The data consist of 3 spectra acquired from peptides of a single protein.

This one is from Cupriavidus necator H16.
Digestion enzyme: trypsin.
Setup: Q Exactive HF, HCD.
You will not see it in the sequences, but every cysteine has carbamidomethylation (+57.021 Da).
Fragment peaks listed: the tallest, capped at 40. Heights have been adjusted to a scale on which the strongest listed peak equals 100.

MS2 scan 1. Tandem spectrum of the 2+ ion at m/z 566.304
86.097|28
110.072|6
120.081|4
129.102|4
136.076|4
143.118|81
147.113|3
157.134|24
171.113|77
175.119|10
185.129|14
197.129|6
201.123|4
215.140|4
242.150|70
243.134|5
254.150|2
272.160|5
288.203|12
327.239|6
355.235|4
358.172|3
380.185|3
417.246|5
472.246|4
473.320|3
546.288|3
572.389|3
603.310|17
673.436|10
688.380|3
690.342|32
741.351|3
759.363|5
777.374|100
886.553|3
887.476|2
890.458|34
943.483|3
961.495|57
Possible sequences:
1) AVALSSGEEIR (0.99)
Ions assigned: y7 at 777.374 | a2 at 143.118 | b2 at 171.113 | b3 at 242.150 | y9 at 961.495 | y8 at 890.458 | y6 at 690.342 | Imm-L/I at 86.097 | internal-AL-CO at 157.134 | y5 at 603.310 | internal-AL at 185.129 | y2 at 288.203 | y1 at 175.119 | a4 at 327.239 | y7-H2O at 759.363 | internal-EI at 243.134 | y3 at 417.246 | internal-ALS at 272.160 | y9-H2O^2 at 472.246 | b4 at 355.235 | internal-LS at 201.123 | internal-EI-CO at 215.140 | y4 at 546.288 | y7-H2O^2 at 380.185 | y9-H2O at 943.483 | internal-ALS-H2O at 254.150

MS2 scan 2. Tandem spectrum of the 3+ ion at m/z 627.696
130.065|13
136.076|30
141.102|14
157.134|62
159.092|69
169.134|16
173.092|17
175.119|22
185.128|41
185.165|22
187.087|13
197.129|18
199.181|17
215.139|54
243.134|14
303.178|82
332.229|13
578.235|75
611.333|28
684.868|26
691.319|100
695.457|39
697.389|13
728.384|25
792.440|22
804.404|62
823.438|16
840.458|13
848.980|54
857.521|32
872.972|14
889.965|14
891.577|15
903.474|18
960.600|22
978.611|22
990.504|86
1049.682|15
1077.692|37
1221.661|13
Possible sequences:
1) ALLLRQPVSVILCDQR (0.99)
Ions assigned: y5 at 691.319 | y8 at 990.504 | y2 at 303.178 | y4 at 578.235 | a2 at 157.134 | y6 at 804.404 | y14^2 at 848.980 | b2 at 185.128 | b6 at 695.457 | y1 at 175.119 | b9 at 978.611 | y13^2 at 792.440 | b9-H2O at 960.600 | internal-PV at 197.129 | y7 at 903.474 | internal-PV-CO at 169.134 | b8 at 891.577

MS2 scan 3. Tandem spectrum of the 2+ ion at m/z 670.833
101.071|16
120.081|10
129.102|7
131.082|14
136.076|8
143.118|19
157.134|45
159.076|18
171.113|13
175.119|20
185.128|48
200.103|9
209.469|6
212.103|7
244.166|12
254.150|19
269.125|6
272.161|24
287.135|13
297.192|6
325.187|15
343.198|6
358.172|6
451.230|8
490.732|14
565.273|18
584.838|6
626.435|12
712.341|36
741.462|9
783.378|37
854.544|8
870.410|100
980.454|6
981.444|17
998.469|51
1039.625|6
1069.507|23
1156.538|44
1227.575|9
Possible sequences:
1) LASAQSAFNFER (0.99)
Ions assigned: y7 at 870.410 | y8 at 998.469 | b2 at 185.128 | a2 at 157.134 | y10 at 1156.538 | y6 at 783.378 | y5 at 712.341 | b3 at 272.161 | y9 at 1069.507 | y1 at 175.119 | b3-H2O at 254.150 | internal-AS at 159.076 | y4 at 565.273 | y8-NH3 at 981.444 | Imm-Q at 101.071 | b4-H2O at 325.187 | internal-AS-CO at 131.082 | y8-H2O^2 at 490.732 | y2-NH3 at 287.135 | a3 at 244.166 | Imm-F at 120.081 | internal-AQ at 200.103 | y11 at 1227.575 | y3 at 451.230 | b4 at 343.198 | y8-H2O at 980.454 | internal-ASAQ at 358.172
Further peaks fit a co-eluting peptide: AVENALDIRIPK/2 at m/z 669.89, with b2 at 171.113 | y5 at 626.435 | y6 at 741.462 | y7 at 854.544 | y9 at 1039.625

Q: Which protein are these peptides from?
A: Hydrogenase transcriptional regulatory protein HoxA (hoxA, P29267).

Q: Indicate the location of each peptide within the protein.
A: ALLLRQPVSVILCDQR (42-57), LASAQSAFNFER (152-163), AVALSSGEEIR (392-402).

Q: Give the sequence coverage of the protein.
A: The coverage comes to 39 of 482 residues, or 8%.